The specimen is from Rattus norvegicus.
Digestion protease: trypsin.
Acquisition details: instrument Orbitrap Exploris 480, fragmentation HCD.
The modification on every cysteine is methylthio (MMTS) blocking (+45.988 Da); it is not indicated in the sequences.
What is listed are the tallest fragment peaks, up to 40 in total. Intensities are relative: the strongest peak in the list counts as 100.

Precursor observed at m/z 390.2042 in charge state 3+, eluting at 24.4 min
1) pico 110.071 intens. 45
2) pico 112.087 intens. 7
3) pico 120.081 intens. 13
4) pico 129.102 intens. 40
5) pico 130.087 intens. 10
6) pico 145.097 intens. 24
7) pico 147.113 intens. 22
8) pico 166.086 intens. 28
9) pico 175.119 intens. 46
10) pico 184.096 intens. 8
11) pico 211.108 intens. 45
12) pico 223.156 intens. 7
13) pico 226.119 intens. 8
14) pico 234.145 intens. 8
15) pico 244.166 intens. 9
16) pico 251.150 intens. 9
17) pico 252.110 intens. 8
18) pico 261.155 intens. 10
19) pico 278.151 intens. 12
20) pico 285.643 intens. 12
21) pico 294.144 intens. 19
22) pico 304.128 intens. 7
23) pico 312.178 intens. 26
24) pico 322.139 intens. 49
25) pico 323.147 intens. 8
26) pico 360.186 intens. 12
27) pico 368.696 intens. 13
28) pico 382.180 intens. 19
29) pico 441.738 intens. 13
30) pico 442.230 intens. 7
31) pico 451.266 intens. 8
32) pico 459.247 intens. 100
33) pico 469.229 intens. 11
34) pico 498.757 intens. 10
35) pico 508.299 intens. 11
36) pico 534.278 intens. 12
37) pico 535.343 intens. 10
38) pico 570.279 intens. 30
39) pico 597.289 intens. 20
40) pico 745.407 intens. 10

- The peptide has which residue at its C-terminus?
  Residue: lysine (K).

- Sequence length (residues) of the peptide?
  A total of 10 residues.

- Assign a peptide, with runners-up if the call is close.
  TANHLEELNK
Reliability: almost certain

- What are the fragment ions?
  147.113 → y1
261.155 → y2
745.407 → y6
441.738 → y7++
498.757 → y8++
534.278 → y9++
129.102 → y1-H2O
130.087 → y1-NH3
145.097 → a2
323.147 → internal ANH
110.071 → H immonium